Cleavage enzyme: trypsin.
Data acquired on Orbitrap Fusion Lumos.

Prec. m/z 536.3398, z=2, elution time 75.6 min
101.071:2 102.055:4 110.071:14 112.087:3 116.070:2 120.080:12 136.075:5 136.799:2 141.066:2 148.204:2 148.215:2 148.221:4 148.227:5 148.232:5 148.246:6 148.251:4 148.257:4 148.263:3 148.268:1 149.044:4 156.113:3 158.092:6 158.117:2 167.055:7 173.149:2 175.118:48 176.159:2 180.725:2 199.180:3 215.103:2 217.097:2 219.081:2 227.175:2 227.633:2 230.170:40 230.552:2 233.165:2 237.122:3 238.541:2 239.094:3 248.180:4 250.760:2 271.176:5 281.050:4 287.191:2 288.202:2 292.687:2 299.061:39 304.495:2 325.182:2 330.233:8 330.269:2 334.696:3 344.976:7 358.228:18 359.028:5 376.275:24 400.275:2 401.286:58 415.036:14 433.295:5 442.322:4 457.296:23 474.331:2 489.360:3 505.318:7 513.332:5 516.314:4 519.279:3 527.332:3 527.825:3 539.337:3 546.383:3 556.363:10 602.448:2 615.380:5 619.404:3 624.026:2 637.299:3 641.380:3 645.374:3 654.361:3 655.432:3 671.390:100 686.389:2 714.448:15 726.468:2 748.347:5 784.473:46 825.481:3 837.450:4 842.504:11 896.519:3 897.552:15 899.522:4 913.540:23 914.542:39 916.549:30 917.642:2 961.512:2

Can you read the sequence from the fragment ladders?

Precursor (2+) at m/z 536.3398: neutral mass 1070.665 Da.

Take water plus a proton (19.018) as the start and read the y series from the C-terminus:
y1 175.118: +156.100 = R
y2 288.202: +113.084 = L/I
y3 401.286: +113.084 = L/I
y4 516.314: +115.028 = D
y5 615.380: +99.066 = V
y6 714.448: +99.068 = V
Last y ion to whole peptide (MH+): 357.22 = Q with the terminal +229.16

b series from the N-terminal end, starting value H+ (1.007):
b1 358.228: +357.221 = Q with the terminal +229.16
b2 457.296: +99.068 = V
b3 556.363: +99.067 = V
b4 671.390: +115.027 = D
b5 784.473: +113.083 = L/I
b6 897.552: +113.079 = L/I
Delta mass, final b ion to full peptide (MH+ minus water): 156.11 = R

Record: peptide (tmt)-QVVDLIR, matched; mass 1070.665 Da, calculated. Note that the steps do not separate L from I.

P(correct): 98%
Annotated peaks: 101.071 imm. Q, 112.087 imm. R-NH3, 158.092 y1-NH3, 175.118 y1, 199.180 internal LI-CO, 215.103 internal VD, 227.175 internal LI, 230.170 whole tag, 271.176 y2-NH3, 288.202 y2, 330.233 a1, 358.228 b1, 401.286 y3, 457.296 b2, 516.314 y4, 527.332 prec-H2O^2+, 527.825 prec-NH3^2+, 539.337 b3-NH3, 556.363 b3, 615.380 y5, 654.361 b4-NH3, 671.390 b4, 714.448 y6, 784.473 b5, 897.552 b6